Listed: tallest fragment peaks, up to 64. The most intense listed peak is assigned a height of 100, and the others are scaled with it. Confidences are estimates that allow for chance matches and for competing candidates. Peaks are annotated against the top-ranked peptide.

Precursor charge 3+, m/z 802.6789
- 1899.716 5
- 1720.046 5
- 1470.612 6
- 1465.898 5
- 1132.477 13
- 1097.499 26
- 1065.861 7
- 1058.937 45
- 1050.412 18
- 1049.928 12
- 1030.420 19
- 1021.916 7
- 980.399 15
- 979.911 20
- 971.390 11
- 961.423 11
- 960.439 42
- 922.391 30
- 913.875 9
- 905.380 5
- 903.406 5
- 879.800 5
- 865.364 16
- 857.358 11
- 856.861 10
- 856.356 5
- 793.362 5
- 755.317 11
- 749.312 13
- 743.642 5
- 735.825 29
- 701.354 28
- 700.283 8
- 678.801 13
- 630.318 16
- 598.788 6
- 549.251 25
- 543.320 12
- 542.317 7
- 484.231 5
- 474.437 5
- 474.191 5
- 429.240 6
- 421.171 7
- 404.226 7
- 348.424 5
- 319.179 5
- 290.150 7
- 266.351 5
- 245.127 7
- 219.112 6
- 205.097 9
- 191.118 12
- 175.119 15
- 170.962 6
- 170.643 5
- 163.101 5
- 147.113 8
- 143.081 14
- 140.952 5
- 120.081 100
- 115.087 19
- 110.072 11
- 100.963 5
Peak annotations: y1 +R (175.119); y4 +SAA (404.226); y6 +PE (630.318); y7 +A (701.354); y9 +SD (903.406); y10 +G (960.439); y11 +H (1097.499); y11++ (549.251); y12++ +V (598.788); y13++ +C[+57.0215] (678.801); y14 +N (1470.612); y14++ (735.825); y16++ +QM (865.364); y17++ +N (922.391); y18++ +D (979.911); y19++ +T (1030.420); y20++ +G (1058.937); y21++ +F (1132.477); y21+++ (755.317); b2 +AA (143.081); b3 +F (290.150); b10 (1050.412); y16-H2O++ (856.356); y16-NH3++ (856.861); y17-NH3++ (913.875); y18-NH3++ (971.390); y19-NH3++ (1021.916); y20-H2O++ (1049.928); a2 (115.087); AF-CO internal (191.118); FG internal (205.097); AF internal (219.112); FGTD internal (421.171); imm. H (110.072); imm. F (120.081); y16-NH3++ iso1 (857.358)
Potential peptides:
  AAFGTDNQMNC[+57.0215]VHGSDAPESAAR (99%)
Modifications: carbamidomethylation on C11 | Chemical formula: C96H148N32O37S2 | Mass error: +1.0 ppm | Cleavages seen: 16 of 22

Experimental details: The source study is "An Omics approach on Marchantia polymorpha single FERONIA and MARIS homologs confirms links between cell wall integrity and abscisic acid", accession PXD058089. Sample: Marchantia polymorpha. Experimental condition: run type: fraction series; material: thallus with rhizoids; pooled conditions: Tak-1, Tak-2, Mpfer-1, Mpmri-1; extract: strong cation exchange fractionation; fraction: SCX fraction 5. Peptides were generated by digestion with trypsin. The peptide ions were fragmented by HCD; the mass spectrometer was Q Exactive Plus.